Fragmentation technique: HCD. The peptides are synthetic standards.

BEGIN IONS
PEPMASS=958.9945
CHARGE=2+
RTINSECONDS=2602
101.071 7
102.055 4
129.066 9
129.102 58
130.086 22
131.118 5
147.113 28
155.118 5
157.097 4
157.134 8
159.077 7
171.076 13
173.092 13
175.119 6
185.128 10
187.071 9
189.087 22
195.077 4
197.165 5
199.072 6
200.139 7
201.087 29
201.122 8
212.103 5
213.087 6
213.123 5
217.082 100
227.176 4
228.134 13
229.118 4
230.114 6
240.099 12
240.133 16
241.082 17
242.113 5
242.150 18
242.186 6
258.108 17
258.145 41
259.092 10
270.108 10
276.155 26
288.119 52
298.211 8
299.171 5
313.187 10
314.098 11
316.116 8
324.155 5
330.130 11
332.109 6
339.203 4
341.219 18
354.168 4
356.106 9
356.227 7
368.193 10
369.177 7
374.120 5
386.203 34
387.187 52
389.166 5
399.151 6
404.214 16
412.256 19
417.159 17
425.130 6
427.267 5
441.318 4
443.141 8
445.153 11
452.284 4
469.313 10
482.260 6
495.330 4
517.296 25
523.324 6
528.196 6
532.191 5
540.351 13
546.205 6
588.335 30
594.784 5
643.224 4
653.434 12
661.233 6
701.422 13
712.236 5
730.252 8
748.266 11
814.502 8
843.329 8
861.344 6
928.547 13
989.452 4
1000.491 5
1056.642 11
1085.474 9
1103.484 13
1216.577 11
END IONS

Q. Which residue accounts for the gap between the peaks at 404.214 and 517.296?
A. The distance between the peaks is 113.082, which fits the residue mass of leucine or isoleucine (L/I), 113.084.

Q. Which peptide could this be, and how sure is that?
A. TDAEEDSLKNLLALQEK [0.99]

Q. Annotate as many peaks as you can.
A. imm. Q at 101.07 | imm. E at 102.06 | y(1)-H2O at 129.10 | y(1)-NH3 at 130.09 | y(1) at 147.11 | LA-CO internal at 157.13 | DA-CO internal at 159.08 | AE-CO internal at 173.09 | LA internal at 185.13 | DA internal at 187.07 | a(2) at 189.09 | b(2)-H2O at 199.07 | NL-CO internal at 200.14 | AE internal at 201.09 | SL internal at 201.12 | b(2) at 217.08 | LL internal at 227.18 | NL internal at 228.13 | QE-CO internal at 230.11 | QE-H2O internal at 240.10 | EE-H2O internal at 241.08 | LQ internal at 242.15 | LK internal at 242.19 | QE internal at 258.11 | y(2)-H2O at 258.15 | EE internal at 259.09 | b(3)-H2O at 270.11 | y(2) at 276.16 | b(3) at 288.12 | LLA internal at 298.21 | ALQ internal at 313.19 | EDS-H2O internal at 314.10 | DAE internal at 316.12 | AEE internal at 330.13 | EDS internal at 332.11 | NLL internal at 341.22 | EED-H2O internal at 356.11 | LKN internal at 356.23 | EED internal at 374.12 | y(3)-H2O at 386.20 | y(3)-NH3 at 387.19 | a(4) at 389.17 | b(4)-H2O at 399.15 | y(3) at 404.21 | NLLA internal at 412.26 | b(4) at 417.16 | LKNL internal at 469.31 | y(4) at 517.30 | b(5)-H2O at 528.20 | b(5) at 546.21 | y(5) at 588.34 | b(6)-H2O at 643.22 | b(6) at 661.23 | y(6) at 701.42 | b(7)-H2O at 730.25 | b(7) at 748.27 | y(7) at 814.50 | b(8)-H2O at 843.33 | b(8) at 861.34 | y(8) at 928.55 | b(9) at 989.45 | y(9) at 1056.64 | b(10)-H2O at 1085.47 | b(10) at 1103.48 | b(11) at 1216.58